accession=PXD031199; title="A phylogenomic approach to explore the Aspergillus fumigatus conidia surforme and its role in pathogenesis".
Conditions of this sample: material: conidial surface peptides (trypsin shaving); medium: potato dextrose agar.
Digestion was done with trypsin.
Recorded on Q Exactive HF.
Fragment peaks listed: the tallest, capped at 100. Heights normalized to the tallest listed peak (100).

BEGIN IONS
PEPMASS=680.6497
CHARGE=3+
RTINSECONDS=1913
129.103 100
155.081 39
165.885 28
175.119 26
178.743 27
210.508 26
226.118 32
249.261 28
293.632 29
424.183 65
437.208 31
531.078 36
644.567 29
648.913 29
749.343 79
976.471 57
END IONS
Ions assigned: y1+ (175.12), b4+ (424.18), b7+ (749.34), y9+ (976.47)
Proposed peptide: PPNDPIDPM(+15.99)APDSSTKEGR (confidence 0.50) or PPNDPLDPM(+15.99)APDSSTKEGR (confidence 0.10)
The sequence fits with Ile and with Leu.